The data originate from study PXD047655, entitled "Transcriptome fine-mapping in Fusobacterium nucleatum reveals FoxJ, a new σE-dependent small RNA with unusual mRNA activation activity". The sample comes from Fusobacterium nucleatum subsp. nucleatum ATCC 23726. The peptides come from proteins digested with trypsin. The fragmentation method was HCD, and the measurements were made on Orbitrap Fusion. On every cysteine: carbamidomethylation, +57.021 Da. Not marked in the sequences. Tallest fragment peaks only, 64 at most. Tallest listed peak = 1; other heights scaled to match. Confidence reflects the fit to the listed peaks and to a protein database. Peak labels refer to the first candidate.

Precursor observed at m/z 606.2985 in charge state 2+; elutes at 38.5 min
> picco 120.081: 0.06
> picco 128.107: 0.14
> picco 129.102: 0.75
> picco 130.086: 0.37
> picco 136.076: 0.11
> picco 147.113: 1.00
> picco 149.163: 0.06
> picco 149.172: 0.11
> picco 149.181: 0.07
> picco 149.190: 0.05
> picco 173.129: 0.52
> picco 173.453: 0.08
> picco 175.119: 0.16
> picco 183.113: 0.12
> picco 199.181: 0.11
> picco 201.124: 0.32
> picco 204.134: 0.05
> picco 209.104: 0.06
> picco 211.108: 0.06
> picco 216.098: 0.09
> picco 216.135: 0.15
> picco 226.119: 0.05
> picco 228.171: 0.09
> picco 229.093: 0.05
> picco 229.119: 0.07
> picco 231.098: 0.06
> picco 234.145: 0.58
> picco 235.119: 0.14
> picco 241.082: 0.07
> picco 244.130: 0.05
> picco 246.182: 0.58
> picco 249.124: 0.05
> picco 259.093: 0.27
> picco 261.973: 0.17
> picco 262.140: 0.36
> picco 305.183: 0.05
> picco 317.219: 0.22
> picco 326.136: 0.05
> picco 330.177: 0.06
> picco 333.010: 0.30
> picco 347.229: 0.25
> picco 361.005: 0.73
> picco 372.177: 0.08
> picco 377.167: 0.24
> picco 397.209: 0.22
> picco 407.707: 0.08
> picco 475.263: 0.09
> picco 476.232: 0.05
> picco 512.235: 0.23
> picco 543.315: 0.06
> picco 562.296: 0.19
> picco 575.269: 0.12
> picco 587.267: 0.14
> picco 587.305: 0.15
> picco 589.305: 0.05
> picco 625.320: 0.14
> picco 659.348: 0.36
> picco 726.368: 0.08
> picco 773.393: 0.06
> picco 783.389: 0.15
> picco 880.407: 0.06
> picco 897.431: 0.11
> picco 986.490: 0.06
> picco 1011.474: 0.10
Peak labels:
- y(1), 147.113
- y(2), 234.145
- y(3), 397.209
- y(4), 512.235
- y(5), 625.320
- y(6), 726.368
- y(7), 783.389
- y(8), 897.431
- y(9), 1011.474
- b(2), 201.124
- y(1)-H2O, 129.102
- y(1)-NH3, 130.086
- y(2)-H2O, 216.135
- y(8)-NH3, 880.407
- b(2)-H2O, 183.113
- a(2), 173.129
- Imm-Y, 136.076
Sequence: VTNNGTIDYSK 99%
Mods: none; Theoretical neutral mass: 1210.5830 Da; Mass error: -0.4 ppm; Intensity explained: 44%; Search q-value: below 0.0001; Protein: Autotransporter domain-containing protein (HMPREF0397_1624, D5REI9); Protein positions: 971-981; Organism: Fusobacterium nucleatum